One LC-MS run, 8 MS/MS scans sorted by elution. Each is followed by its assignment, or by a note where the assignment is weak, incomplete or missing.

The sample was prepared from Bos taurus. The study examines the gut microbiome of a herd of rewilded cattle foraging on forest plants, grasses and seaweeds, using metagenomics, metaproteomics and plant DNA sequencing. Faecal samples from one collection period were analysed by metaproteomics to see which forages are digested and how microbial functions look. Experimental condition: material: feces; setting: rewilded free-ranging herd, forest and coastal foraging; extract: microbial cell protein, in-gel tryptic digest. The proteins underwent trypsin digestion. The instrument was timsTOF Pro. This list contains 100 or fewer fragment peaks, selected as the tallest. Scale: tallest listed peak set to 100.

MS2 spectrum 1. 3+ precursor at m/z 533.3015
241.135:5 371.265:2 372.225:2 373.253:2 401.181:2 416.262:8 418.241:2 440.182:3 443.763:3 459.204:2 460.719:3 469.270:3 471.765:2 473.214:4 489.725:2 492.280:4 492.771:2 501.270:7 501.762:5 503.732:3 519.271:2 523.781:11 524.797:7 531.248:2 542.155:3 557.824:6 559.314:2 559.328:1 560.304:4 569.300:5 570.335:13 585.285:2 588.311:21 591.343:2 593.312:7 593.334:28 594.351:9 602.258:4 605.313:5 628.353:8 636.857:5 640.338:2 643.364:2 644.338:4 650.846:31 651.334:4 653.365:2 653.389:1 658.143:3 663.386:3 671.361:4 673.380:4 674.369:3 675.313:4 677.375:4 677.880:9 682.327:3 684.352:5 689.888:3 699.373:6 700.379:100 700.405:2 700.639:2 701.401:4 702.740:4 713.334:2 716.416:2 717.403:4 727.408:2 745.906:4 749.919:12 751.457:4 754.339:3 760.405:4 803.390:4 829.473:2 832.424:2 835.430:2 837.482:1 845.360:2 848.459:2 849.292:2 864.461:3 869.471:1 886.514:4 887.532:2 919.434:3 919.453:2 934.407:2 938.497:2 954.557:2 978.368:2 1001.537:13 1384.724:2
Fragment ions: 416.26 (y(4)); 443.76 (y(9)^2); 501.27 (y(10)^2); 557.82 (y(11)^2); 588.31 (y(6)); 593.33 (y(12)^2); 650.85 (y(13)^2); 699.37 (y(7)-NH3); 700.38 (y(14)^2); 716.42 (y(7)); 749.92 (y(15)^2); 829.47 (y(8)); 869.47 (y(9)-NH3); 886.51 (y(9)); 1001.54 (y(10))
Best match: VVVDALS(fo)GLKGDLAGR
Confidence: good, 90%
Also possible: -

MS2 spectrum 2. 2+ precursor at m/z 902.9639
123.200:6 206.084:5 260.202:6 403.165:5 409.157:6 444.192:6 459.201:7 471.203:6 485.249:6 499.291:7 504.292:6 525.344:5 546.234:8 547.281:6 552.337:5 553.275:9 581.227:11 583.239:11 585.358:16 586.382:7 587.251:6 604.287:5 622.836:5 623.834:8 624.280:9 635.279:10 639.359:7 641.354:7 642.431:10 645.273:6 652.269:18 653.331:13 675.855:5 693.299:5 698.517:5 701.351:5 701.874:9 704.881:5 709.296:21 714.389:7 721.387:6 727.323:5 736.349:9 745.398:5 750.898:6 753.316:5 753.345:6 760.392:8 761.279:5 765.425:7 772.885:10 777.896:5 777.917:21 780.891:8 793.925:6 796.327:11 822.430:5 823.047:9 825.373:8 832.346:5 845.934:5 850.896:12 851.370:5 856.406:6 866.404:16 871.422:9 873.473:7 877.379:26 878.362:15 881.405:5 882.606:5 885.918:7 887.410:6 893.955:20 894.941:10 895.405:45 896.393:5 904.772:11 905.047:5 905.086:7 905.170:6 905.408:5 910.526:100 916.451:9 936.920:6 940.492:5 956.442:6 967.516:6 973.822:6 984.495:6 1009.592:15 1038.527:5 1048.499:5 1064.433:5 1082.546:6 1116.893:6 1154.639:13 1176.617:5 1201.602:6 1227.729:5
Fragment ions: 260.20 (y(2)); 459.20 (int. QW(ox)AG); 581.23 (b(4)); 585.36 (y(5)); 624.28 (a(5)); 652.27 (b(5)); 704.88 (y(13)-H2O^2); 709.30 (b(6)); 777.92 (y(14)^2); 796.33 (b(7)); 877.38 (b(8)-H2O); 878.36 (b(8)-NH3); 893.96 (parent-H2O^2); 895.41 (b(8)); 910.53 (y(8)); 1009.59 (y(9))
Best match: YSQW(ox)AGSVPDLPEVIK
Confidence: tentative, 50%
Also possible: -

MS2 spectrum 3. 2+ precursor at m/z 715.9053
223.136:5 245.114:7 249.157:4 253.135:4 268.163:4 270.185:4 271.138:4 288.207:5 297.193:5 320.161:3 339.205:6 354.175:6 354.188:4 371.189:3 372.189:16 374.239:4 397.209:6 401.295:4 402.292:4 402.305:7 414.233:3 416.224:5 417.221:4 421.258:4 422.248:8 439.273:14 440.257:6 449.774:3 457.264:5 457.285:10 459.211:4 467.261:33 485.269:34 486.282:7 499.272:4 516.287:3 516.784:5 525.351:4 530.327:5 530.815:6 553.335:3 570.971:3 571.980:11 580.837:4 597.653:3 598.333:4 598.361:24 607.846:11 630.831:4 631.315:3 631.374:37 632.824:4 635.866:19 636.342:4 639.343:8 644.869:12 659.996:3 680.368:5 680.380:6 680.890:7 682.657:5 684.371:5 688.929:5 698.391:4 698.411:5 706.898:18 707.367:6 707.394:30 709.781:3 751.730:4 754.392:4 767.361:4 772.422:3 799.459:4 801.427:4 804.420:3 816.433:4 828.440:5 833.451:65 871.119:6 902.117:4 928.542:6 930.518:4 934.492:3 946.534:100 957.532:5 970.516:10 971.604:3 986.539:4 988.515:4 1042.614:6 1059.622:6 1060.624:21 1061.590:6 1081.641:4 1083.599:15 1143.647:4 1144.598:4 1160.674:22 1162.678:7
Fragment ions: 271.14 (b(3)); 288.21 (y(2)); 354.18 (b(4)-H2O); 372.19 (b(4)); 401.30 (y(3)); 414.23 (int. AQTL); 457.26 (int. TELI); 467.26 (b(5)-H2O); 485.27 (b(5)); 530.33 (y(4)); 580.84 (y(9)^2); 598.36 (b(6)); 631.37 (y(5)); 635.87 (y(10)-H2O^2); 636.34 (y(10)-NH3^2); 644.87 (y(10)^2); 680.38 (y(11)^2); 706.90 (parent-H2O^2); 707.39 (parent-NH3^2); 816.43 (y(6)-NH3); 833.45 (y(6)); 928.54 (y(7)-H2O); 946.53 (y(7)); 1042.61 (y(8)-NH3); 1059.62 (y(8)); 1143.65 (y(9)-NH3); 1160.67 (y(9))
Best match: AAQTLLW(ox)TELIR
Confidence: good, 90%
Also possible: -

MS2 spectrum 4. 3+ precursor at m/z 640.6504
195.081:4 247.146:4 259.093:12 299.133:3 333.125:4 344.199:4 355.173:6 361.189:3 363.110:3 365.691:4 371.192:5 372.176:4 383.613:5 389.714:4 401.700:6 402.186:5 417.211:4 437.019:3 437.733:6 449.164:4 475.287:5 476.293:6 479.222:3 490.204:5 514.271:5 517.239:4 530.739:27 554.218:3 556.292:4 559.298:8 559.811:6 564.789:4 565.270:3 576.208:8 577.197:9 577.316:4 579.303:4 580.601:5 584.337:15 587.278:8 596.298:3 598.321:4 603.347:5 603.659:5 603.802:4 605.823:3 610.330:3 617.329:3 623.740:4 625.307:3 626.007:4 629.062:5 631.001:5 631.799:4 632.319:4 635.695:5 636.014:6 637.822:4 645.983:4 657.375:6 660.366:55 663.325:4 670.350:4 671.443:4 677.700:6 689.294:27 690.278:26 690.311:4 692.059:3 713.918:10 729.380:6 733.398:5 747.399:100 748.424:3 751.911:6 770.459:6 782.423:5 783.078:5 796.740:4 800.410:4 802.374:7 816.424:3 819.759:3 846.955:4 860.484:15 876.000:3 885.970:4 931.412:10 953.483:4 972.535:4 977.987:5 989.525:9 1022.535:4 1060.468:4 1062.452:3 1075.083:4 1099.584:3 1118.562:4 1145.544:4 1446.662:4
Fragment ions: 333.13 (b(3)); 365.69 (y(7)-NH3^2); 372.18 (int. IQ(deam)E); 475.29 (y(4)); 576.21 (b(5)); 603.35 (y(5)); 660.37 (y(6)); 689.29 (b(6)); 729.38 (y(7)-H2O); 747.40 (y(7)); 802.37 (b(7)); 860.48 (y(8)); 931.41 (b(8)); 989.53 (y(9)); 1060.47 (b(9)); 1118.56 (y(10))
Best match: NM(ox)ADQIIQ(deam)EISGQIQSK
Confidence: fair, 75%
Also possible: NM(ox)ADQ(deam)IIQEISGQIQSK (speculative, 15%); N(deam)M(ox)ADQIIQEISGQIQSK (speculative, 5%)
The site of the modification is ambiguous.

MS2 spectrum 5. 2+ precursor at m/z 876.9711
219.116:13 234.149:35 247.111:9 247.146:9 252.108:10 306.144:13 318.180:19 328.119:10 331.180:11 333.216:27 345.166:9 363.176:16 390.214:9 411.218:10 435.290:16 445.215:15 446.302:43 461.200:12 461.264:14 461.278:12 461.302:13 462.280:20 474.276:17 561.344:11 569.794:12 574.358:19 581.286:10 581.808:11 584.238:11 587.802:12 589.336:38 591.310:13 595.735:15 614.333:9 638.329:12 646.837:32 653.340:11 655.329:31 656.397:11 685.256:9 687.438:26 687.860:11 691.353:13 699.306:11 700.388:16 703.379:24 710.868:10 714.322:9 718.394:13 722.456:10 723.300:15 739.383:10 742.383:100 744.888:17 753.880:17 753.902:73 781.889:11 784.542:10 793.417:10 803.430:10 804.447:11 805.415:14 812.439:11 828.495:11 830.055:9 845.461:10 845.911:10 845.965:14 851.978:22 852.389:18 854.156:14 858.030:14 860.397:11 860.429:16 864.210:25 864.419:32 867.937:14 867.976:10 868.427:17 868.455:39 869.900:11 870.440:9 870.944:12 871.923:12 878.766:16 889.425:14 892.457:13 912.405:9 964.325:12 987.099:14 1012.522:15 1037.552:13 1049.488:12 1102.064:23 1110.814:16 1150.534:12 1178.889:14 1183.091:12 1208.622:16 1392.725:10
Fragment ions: 234.15 (y(2)); 247.15 (b(2)); 333.22 (y(3)); 446.30 (y(4)); 461.28 (b(4)); 561.34 (a(5)); 574.36 (y(5)); 589.34 (b(5)); 638.33 (y(10)-NH3^2); 646.84 (y(10)^2); 687.44 (y(6)); 703.38 (y(11)^2); 744.89 (y(12)-H2O^2); 753.90 (y(12)^2); 803.43 (y(13)^2); 867.98 (parent-H2O^2); 868.46 (parent-NH3^2); 1049.49 (b(8)-NH3)
Best match: FVTLQQWM(diox)LQLVSK
Confidence: tentative, 60%
Also possible: FVTLQQW(diox)MLQLVSK (speculative, 30%)
The site of the modification is ambiguous.

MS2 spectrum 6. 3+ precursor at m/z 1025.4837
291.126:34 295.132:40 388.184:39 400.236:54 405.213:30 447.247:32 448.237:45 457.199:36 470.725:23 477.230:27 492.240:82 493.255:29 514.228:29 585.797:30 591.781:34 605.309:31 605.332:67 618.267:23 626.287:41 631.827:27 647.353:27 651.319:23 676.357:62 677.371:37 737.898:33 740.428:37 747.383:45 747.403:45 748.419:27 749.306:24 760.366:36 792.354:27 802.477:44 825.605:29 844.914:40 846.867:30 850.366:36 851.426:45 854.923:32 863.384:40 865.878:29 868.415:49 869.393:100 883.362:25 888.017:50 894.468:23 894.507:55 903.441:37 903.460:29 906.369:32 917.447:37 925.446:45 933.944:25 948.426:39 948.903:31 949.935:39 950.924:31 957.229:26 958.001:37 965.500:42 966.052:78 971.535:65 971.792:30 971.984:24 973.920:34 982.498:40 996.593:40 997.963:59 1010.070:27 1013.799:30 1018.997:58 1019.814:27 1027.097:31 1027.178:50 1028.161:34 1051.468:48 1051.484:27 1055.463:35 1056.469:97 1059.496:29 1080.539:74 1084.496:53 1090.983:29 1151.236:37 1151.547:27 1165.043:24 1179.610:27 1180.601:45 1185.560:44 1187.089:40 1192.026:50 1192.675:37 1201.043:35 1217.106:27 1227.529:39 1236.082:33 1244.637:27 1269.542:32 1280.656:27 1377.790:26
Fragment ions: 388.18 (y(4)-NH3); 405.21 (y(4)); 492.24 (y(5)); 605.33 (y(6)); 676.36 (y(7)); 747.40 (y(8)); 844.91 (y(17)-H2O^2); 850.37 (b(8)-H2O); 894.47 (y(9)); 903.46 (y(18)^2); 965.50 (y(10)); 1019.81 (parent-NH3^3); 1059.50 (y(21)-H2O^2); 1080.54 (y(11)); 1179.61 (y(12)); 1185.56 (y(23)^2); 1236.08 (y(24)^2); 1269.54 (b(12))
Best match: M(ox)TGGLQTYASDQVQNN(deam)GLVDAFAALSSGNK
Confidence: tentative, 55%
Also possible: M(ox)TGGLQTYASDQVQ(deam)NNGLVDAFAALSSGNK (speculative, 15%); M(ox)TGGLQTYASDQVQN(deam)NGLVDAFAALSSGNK (speculative, 15%)
The site of the modification is ambiguous.

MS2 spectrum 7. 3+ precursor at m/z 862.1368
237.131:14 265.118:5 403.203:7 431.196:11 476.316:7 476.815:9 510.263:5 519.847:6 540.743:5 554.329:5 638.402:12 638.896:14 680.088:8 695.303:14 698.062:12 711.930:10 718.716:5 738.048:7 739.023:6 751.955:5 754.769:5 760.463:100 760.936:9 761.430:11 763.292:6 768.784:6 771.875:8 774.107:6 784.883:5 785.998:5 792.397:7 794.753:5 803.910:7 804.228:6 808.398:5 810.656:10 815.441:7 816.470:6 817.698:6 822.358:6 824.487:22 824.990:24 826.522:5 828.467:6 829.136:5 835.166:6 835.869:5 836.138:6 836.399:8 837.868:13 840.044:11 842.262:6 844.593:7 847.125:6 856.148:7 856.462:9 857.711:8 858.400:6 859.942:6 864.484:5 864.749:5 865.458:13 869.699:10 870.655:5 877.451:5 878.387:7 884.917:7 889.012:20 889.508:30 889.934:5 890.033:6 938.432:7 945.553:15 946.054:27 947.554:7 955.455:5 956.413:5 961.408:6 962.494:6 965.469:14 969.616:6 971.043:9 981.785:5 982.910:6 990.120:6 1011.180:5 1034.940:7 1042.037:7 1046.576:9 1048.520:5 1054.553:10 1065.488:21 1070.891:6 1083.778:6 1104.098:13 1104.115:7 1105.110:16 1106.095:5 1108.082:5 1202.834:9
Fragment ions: 265.12 (b(2)); 476.32 (y(8)^2); 638.40 (y(12)^2); 695.30 (b(5)); 711.93 (y(13)^2); 751.96 (y(14)-NH3^2); 760.46 (y(14)^2); 808.40 (b(6)); 824.49 (y(15)^2); 824.99 (y(15)^2 M+1); 856.15 (parent-H2O^3); 856.46 (parent-NH3^3); 889.01 (y(16)^2); 889.51 (y(16)^2 M+1); 945.55 (y(17)^2); 946.05 (y(17)^2 M+1); 1046.58 (y(18)^2); 1065.49 (b(8)); 1104.10 (y(19)^2)
Best match: TYLDW(ox)LEQPFPGAVPSLRPLLR
Confidence: tentative, 40%
Also possible: -

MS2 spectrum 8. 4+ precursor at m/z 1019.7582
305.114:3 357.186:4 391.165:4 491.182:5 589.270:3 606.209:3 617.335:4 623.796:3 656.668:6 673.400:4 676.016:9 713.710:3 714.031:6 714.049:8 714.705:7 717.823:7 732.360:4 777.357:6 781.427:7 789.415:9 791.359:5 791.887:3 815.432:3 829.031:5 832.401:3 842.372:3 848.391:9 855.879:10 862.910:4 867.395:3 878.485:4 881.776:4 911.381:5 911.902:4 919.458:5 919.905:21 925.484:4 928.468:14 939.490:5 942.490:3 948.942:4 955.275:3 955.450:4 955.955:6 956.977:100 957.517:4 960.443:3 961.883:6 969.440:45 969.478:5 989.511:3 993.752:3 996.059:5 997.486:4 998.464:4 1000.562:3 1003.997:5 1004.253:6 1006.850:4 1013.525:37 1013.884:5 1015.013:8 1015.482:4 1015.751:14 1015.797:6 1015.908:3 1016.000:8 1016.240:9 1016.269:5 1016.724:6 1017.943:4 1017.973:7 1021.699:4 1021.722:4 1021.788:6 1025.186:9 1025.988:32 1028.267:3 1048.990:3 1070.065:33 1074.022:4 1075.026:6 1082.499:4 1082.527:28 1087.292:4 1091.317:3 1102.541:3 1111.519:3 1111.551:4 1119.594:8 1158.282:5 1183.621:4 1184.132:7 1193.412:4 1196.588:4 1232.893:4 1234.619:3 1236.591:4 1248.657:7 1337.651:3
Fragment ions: 491.18 (b(4)); 606.21 (b(5)); 673.40 (y(5)); 676.02 (y(17)^3); 713.71 (y(18)^3); 714.05 (y(18)^3 M+1); 717.82 (b(13)^2); 781.43 (y(13)^2); 789.42 (y(20)^3); 791.36 (b(14)^2); 855.88 (b(15)^2); 911.38 (b(16)-NH3^2); 919.46 (y(23)^3); 919.91 (b(16)^2); 928.47 (y(15)^2); 956.98 (y(16)^2); 960.44 (b(17)-H2O^2); 969.44 (b(17)^2); 1013.53 (y(17)^2); 1015.48 (parent-NH3^4); 1025.99 (b(18)^2); 1070.07 (y(18)^2); 1074.02 (b(19)-NH3^2); 1082.53 (b(19)^2); 1102.54 (b(20)-NH3^2); 1119.59 (y(19)^2); 1183.62 (y(20)^2); 1184.13 (y(20)^2 M+1)
Best match: DLM(ox)DDLKSELSGNFEQVILGMM(diox)TPTVLYDVQELRK
Confidence: speculative, 30%
Also possible: DLM(ox)DDLKSELSGNFEQVILGM(diox)MTPTVLYDVQELRK (speculative, 10%)
The site of the modification is ambiguous.